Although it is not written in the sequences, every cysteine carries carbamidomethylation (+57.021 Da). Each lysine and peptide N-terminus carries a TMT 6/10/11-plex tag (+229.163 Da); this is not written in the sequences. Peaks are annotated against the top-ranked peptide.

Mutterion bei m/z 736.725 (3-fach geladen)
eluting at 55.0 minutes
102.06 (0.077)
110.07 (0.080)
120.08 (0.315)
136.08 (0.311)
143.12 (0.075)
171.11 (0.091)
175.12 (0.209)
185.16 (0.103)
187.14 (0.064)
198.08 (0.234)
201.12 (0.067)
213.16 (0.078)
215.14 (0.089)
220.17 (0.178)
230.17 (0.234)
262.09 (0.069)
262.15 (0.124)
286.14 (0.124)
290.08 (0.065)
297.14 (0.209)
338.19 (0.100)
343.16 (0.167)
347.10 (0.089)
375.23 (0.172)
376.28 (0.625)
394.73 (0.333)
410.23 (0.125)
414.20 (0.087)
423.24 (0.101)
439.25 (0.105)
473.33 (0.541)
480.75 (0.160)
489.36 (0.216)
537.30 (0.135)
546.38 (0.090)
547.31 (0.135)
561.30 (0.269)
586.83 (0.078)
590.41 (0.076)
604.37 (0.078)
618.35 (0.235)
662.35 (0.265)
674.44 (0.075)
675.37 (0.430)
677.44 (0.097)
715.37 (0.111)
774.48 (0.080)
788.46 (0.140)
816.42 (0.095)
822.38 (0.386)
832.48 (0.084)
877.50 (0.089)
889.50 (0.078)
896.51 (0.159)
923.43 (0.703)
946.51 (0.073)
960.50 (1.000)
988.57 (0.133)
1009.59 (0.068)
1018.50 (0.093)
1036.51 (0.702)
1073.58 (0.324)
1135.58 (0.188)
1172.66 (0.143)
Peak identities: 102.06 -> imm. E, 143.12 -> int GL-CO, 171.11 -> int GL, 175.12 -> y1+, 185.16 -> int LV-CO, 187.14 -> int LT-CO, 201.12 -> int LS, 213.16 -> int LV, 215.14 -> int LT, 230.17 -> whole tag, 262.09 -> int TC, 262.15 -> y2+, 286.14 -> int LGD, 343.16 -> int GLGD, 375.23 -> y3+, 547.31 -> b3+, 561.30 -> y5+, 618.35 -> b4+, 662.35 -> y6+, 675.37 -> b5+, 788.46 -> b6+, 822.38 -> y7+, 896.51 -> b8-CH4SO+, 923.43 -> y8+, 960.50 -> b8+, 1009.59 -> b9-CH4SO+, 1018.50 -> y9-H2O+, 1036.51 -> y9+, 1073.58 -> b9+, 1135.58 -> y10+, 1172.66 -> b10+
Assignment: M(+15.99)GLAGLGDLVLTCTGELSR (secure, 99%)
Chemical formula: C90[13C]4H163N24[15N]O31S2 | Calculated monoisotopic mass: 2207.1493 Da | Intensity explained: 57% | Bond coverage: 14 of 18 | Protein match: Glycerol-3-phosphate dehydrogenase [NAD(P)+] (gpsA, A0ABX6NHU0) | Neutral mass: 2207.153 Da | Stretches of unproven order: M1-L3, G7-D8, G15-E16

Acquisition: Organism of origin: Oceanidesulfovibrio marinus. Experimental condition: run type: fraction series; strain: CS1; material: cells. Proteins were subjected to digestion with trypsin. Acquisition details: instrument Q Exactive Plus, fragmentation HCD.